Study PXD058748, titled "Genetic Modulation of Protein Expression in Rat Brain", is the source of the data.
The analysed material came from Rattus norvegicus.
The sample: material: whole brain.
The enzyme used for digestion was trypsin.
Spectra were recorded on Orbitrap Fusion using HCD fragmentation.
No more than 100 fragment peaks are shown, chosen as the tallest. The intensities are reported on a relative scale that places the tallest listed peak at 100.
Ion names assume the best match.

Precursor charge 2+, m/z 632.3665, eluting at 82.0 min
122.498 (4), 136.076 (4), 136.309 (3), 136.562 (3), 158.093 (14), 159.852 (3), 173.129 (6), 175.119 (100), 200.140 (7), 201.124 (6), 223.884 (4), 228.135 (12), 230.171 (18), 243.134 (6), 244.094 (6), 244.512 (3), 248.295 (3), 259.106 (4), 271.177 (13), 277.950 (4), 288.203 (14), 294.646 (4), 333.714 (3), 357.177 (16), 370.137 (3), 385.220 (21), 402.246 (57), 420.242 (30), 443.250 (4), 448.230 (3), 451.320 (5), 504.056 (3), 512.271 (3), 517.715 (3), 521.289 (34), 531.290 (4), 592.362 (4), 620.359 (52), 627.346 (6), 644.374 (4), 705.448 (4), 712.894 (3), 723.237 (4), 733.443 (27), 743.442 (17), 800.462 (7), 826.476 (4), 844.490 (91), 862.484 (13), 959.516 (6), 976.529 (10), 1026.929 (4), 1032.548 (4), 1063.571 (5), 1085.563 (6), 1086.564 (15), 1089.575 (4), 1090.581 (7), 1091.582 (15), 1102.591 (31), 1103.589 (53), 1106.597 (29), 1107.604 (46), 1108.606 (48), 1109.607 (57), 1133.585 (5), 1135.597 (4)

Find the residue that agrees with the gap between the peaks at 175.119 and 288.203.
Gap: 113.084 | Match: leucine or isoleucine (L/I) | Residue mass: 113.084

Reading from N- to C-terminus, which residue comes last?
Residue: arginine (R).

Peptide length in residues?
8 residues.

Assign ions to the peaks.
* 175.12 = y1 +R
* 288.20 = y2 +L
* 402.25 = y3 +N
* 531.29 = y4 +E
* 644.37 = y5 +I
* 743.44 = y6 +V
* 844.49 = y7 +T
* 420.24 = b1 +(tmtpro)-D
* 521.29 = b2 +T
* 620.36 = b3 +V
* 733.44 = b4 +I
* 862.48 = b5 +E
* 976.53 = b6 +N
* 158.09 = y1-NH3
* 271.18 = y2-NH3
* 385.22 = y3-NH3
* 627.35 = y5-NH3
* 826.48 = y7-H2O
* 592.36 = a3
* 705.45 = a4
* 173.13 = internal TV-CO
* 200.14 = internal NL-CO
* 201.12 = internal TV
* 228.14 = internal NL
* 243.13 = internal IE
* 244.09 = internal EN
* 357.18 = internal IEN
* 443.25 = internal TVIE

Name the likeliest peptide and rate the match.
(tmtpro)-DTVIENLR [near certain]

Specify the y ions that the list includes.
y1, y2, y3, y4, y5, y6 and y7.

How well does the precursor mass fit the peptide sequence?
Calculated m/z 632.3650 implies an error of +2.3 ppm.

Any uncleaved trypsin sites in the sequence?
Missed sites: 0.